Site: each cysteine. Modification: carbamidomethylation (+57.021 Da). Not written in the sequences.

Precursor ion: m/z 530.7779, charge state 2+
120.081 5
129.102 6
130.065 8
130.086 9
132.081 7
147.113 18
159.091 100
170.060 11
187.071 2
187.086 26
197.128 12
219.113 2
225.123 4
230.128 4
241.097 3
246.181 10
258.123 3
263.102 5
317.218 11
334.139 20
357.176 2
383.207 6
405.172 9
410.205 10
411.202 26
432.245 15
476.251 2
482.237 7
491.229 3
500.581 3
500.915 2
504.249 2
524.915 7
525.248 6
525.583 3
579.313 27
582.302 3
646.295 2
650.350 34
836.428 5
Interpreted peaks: [(147.113, "y1 +K"), (246.181, "y2 +V"), (317.218, "y3 +A"), (432.245, "y4 +D"), (579.313, "y5 +F"), (650.350, "y6 +A"), (836.428, "y7 +W"), (225.123, "b2 +[-17.0265]-QL"), (411.202, "b3 +W"), (482.237, "b4 +A"), (129.102, "y1-H2O"), (130.086, "y1-NH3"), (410.205, "y7-NH3^2+"), (197.128, "a2"), (383.207, "a3"), (187.071, "internal DA"), (219.113, "internal AF"), (230.128, "internal WA-CO"), (258.123, "internal WA"), (263.102, "internal FD"), (334.139, "internal AFD"), (120.081, "immonium F"), (159.091, "immonium W")]
Candidate peptides:
1. [-17.0265]-QLWAFDAVK, probability 0.99
PTMs: cyclisation to pyroglutamate on the N-terminus; Backbone bonds with an ion: 7 of 8; Source protein: Protein AMBP (AMBP, P02760); Neutral mass: 1059.541 Da; Order not shown by the fragments: Q1-L2

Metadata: In terms of species, the sample is from Homo sapiens. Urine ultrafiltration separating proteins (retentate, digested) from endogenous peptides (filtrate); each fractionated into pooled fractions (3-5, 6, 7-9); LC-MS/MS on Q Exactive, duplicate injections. Experimental condition: material: urine; clinical group: healthy; extract: protein fraction (ultrafiltration retentate, digested); fraction: fraction 3-5; method: LC-MS/MS, Q Exactive. Ion dissociation was performed by HCD.